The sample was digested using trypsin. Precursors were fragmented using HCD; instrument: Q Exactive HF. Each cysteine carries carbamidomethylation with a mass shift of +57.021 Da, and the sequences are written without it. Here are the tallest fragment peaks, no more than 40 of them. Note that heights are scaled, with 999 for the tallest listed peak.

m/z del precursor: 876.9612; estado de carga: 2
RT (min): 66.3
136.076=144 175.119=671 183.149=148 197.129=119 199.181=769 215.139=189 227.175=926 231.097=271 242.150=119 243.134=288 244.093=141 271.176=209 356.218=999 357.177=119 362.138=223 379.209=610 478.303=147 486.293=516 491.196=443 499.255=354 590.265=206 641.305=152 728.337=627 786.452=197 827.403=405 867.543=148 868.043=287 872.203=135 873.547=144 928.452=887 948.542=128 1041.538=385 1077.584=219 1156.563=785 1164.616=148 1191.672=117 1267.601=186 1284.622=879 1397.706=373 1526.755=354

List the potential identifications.
ILEIQDLTVSFDGFR (secure, 99%)

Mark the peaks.
175.119 → y1
197.129 → internal-LT-H2O
199.181 → a2
215.139 → internal-LT
227.175 → b2
242.150 → internal-IQ
243.134 → internal-LE
244.093 → internal-QD
356.218 → b3
357.177 → internal-IQD
379.209 → y3
641.305 → y5
728.337 → y6
827.403 → y7
928.452 → y8
1041.538 → y9
1156.563 → y10
1267.601 → y11-NH3
1284.622 → y11
1397.706 → y12
1526.755 → y13

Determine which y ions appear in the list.
y1, y3, y5, y6, y7, y8, y9, y10, y11, y12 and y13.

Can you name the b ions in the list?
b2 and b3.

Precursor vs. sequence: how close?
m/z (calc) = 876.9620; error = -0.9 ppm.

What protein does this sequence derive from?
High-affinity branched-chain amino acid transport ATP-binding protein (livG, Q55614), residues 5 to 19.